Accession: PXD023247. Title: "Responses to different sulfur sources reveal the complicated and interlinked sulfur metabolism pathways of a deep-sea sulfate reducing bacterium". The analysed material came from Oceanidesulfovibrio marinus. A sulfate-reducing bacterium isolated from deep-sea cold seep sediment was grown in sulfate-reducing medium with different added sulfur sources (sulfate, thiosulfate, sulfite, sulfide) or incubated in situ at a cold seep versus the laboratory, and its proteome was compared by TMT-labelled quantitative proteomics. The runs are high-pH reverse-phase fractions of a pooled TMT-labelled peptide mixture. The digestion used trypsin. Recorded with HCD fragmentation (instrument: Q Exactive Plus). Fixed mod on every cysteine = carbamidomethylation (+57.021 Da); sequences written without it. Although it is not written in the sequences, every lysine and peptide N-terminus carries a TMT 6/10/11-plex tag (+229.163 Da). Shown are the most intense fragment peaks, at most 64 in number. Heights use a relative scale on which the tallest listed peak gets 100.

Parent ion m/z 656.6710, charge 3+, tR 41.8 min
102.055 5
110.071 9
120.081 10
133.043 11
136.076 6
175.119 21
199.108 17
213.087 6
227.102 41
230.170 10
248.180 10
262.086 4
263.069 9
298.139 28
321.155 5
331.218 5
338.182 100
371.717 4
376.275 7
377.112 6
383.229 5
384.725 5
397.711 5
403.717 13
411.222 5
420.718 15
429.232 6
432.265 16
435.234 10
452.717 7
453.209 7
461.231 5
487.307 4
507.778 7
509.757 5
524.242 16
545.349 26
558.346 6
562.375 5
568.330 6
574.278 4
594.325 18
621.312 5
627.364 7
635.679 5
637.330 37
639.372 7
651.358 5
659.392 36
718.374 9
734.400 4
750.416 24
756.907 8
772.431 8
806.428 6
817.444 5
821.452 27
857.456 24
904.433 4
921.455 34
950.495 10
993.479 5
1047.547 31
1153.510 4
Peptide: TTLNM[Oxidation]DPEAIIADYR
Assignment confidence: near certain, 99%
PTMs: oxidation on M5; Chemical formula: C82[13C]4H139N20[15N]O29S; Theoretical neutral mass: 1966.9873 Da; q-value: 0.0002; From protein: Ferrous iron transport protein B (feoB, A0ABX6NGD5); Protein's organism: Oceanidesulfovibrio marinus; Measured neutral mass: 1966.991 Da; Stretches of unproven order: none
Annotated peaks:
102.055 5 imm. E
110.071 9 unknown
120.081 10 unknown
133.043 11 unknown
136.076 6 imm. Y
175.119 21 y1
199.108 17 internal PE-28
213.087 6 internal DP
227.102 41 internal PE
230.170 10 whole tag
248.180 10 unknown
262.086 4 internal NM[Oxidation]
263.069 9 internal M[Oxidation]D
298.139 28 internal PEA
321.155 5 y2-17
331.218 5 b1
338.182 100 y2
371.717 4 unknown
376.275 7 unknown
377.112 6 internal NM[Oxidation]D
383.229 5 unknown
384.725 5 unknown
397.711 5 unknown
403.717 13 unknown
411.222 5 internal PEAI
420.718 15 unknown
429.232 6 unknown
432.265 16 b2
435.234 10 unknown
452.717 7 unknown
453.209 7 y3
461.231 5 unknown
487.307 4 unknown
507.778 7 unknown
509.757 5 unknown
524.242 16 y4
545.349 26 b3
558.346 6 unknown
562.375 5 unknown
568.330 6 unknown
574.278 4 unknown
594.325 18 unknown
621.312 5 unknown
627.364 7 unknown
635.679 5 unknown
637.330 37 y5
639.372 7 unknown
651.358 5 unknown
659.392 36 b4
718.374 9 unknown
734.400 4 unknown
750.416 24 y6
756.907 8 unknown
772.431 8 unknown
806.428 6 b5
817.444 5 unknown
821.452 27 y7
857.456 24 b6-64
904.433 4 b6-17
921.455 34 b6
950.495 10 y8
993.479 5 unknown
1047.547 31 y9
1153.510 4 unknown